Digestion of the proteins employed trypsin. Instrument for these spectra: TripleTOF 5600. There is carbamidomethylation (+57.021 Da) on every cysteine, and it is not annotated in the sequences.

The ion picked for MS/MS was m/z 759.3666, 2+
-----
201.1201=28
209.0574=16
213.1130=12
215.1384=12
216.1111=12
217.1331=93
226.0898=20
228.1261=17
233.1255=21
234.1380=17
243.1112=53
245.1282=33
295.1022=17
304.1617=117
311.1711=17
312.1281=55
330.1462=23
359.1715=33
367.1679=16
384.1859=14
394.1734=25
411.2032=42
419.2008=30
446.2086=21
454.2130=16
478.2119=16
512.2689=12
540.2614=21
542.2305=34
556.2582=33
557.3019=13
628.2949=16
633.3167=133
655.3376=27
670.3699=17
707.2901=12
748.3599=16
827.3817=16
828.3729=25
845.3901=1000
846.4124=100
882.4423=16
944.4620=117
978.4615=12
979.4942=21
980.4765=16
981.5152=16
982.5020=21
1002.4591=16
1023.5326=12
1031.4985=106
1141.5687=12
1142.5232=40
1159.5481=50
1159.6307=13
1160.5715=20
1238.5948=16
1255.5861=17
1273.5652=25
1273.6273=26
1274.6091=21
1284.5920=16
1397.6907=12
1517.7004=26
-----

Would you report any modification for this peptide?
No, there is none to report.

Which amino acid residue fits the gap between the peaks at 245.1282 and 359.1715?
Observed difference: 114.0433. Matching residue: asparagine (N). Residue mass: 114.0429.

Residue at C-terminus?
R, that is, arginine.

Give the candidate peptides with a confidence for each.
MINQSVPDTIDER [99%]

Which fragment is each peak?
215.1384 (int(TI)) | 217.1331 (a2+) | 245.1282 (b2+) | 304.1617 (y2+) | 359.1715 (b3+) | 556.2582 (b5-H2O+) | 628.2949 (y11-H2O++) | 633.3167 (y5+) | 748.3599 (y6+) | 827.3817 (y7-H2O+) | 828.3729 (y7-NH3+) | 845.3901 (y7+) | 944.4620 (y8+) | 1031.4985 (y9+) | 1141.5687 (y10-H2O+) | 1142.5232 (y10-NH3+) | 1159.5481 (y10+) | 1255.5861 (y11-H2O+) | 1273.6273 (y11+)

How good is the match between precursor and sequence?
The error is -0.3 ppm relative to the theoretical m/z of 759.3669.

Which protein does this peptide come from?
Lymphocyte cytosolic protein 1 (L-plastin) (A0A8C7NK73), residues 194 to 206; the same sequence is also encoded elsewhere (other genes: 13).